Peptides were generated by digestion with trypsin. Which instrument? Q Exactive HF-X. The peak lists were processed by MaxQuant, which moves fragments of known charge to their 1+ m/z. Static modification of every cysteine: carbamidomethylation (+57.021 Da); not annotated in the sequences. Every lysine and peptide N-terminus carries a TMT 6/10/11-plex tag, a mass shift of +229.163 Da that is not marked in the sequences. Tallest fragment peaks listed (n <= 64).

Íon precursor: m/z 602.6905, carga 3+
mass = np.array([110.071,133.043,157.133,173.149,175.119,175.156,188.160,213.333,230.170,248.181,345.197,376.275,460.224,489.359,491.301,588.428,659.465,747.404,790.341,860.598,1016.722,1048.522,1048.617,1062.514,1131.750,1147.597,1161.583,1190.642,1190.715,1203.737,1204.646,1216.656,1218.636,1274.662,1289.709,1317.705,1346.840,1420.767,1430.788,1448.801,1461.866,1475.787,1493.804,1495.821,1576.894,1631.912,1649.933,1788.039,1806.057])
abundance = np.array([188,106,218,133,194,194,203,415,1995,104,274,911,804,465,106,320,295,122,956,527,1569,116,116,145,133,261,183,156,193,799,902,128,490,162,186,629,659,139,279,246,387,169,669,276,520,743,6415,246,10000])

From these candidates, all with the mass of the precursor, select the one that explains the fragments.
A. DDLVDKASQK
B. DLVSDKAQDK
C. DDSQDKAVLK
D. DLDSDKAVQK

C, namely DDSQDKAVLK.

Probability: 0.99
Matched peaks: 1806.057 (prec+); 230.170 (cleaved tag); 1016.722 (y5+); 790.341 (b5+); 376.275 (y1+); 460.224 (b2+); 1346.840 (y8+); 1317.705 (b8+); 1218.636 (b7+); 489.359 (y2+); 1461.866 (y9+); 588.428 (y3+); 659.465 (y4+); 1430.788 (b9+); 345.197 (b1+); 1147.597 (b6+); 1289.709 (a8+); 1190.642 (a7+); 1131.750 (y6+)